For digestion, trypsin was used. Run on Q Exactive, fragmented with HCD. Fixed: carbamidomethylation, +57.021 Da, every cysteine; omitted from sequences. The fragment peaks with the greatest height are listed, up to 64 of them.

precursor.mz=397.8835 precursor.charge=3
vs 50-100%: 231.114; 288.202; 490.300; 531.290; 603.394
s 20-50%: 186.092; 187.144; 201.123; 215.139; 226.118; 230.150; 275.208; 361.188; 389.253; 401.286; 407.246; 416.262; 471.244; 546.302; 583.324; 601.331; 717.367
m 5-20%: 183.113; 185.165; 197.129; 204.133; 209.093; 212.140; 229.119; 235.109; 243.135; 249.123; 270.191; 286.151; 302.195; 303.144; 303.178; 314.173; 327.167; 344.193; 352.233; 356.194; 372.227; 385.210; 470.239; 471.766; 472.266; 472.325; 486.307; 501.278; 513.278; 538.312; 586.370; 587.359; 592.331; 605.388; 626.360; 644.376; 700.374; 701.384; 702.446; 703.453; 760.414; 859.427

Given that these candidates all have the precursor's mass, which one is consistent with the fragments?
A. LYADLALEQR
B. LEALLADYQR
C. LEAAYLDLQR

Answer: C (LEAAYLDLQR). b and y ion matches: 2 for A, 3 for B and 7 for C.

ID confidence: 0.99
Ions assigned: 215.139 = a2, 243.135 = b2, 286.151 = y2-NH3, 303.178 = y2, 314.173 = b3, 385.210 = b4, 416.262 = y3, 513.278 = y4-H2O, 531.290 = y4, 626.360 = y5-H2O, 644.376 = y5